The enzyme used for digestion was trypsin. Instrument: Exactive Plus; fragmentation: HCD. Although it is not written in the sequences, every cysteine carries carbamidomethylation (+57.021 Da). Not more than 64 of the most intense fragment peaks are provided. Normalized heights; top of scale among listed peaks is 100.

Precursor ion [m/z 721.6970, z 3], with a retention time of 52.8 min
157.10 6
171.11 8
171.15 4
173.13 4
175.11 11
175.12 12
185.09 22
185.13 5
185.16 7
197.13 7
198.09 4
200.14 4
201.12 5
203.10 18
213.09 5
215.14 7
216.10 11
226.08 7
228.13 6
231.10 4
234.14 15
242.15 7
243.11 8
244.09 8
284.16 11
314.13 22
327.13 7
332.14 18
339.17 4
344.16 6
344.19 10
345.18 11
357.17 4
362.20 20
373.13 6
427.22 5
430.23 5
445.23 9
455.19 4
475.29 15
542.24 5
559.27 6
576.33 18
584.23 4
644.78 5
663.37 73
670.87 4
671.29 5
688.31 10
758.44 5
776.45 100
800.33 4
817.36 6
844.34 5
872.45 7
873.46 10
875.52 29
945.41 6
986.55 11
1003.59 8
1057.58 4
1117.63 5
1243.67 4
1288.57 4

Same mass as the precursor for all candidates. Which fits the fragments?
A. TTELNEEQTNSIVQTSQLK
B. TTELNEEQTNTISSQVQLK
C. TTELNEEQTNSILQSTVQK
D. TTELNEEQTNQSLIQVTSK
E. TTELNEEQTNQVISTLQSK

TTELNEEQTNQVISTLQSK, listed as E. Number of matched b and y ions: 11 for A, 9 for B, 10 for C, 12 for D and 17 for E.

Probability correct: 0.99
Fragment assignments: 173.13 int. IS-CO; 175.11 a2; 185.09 b2-H2O; 197.13 int. TL-H2O; 198.09 int. TN-H2O; 200.14 int. LN-CO; 201.12 int. IS; 203.10 b2; 213.09 int. TE-H2O; 215.14 int. TL; 216.10 int. TN; 226.08 int. NE-H2O; 228.13 int. LN; 231.10 int. TE; 234.14 y2; 242.15 int. LQ; 243.11 int. NQ; 244.09 int. NE; 314.13 b3-H2O; 332.14 b3; 339.17 int. ELN-H2O; 344.16 int. QTN; 344.19 y3-H2O; 345.18 y3-NH3; 357.17 int. ELN; 362.20 y3; 373.13 int. NEE; 427.22 b4-H2O; 430.23 int. STLQ; 445.23 b4; 475.29 y4; 542.24 b5-NH3; 559.27 b5; 576.33 y5; 663.37 y6; 671.29 b6-NH3; 688.31 b6; 758.44 y7-H2O; 776.45 y7; 800.33 b7-NH3; 817.36 b7; 875.52 y8; 945.41 b8; 986.55 y9-NH3; 1003.59 y9; 1117.63 y10; 1288.57 b11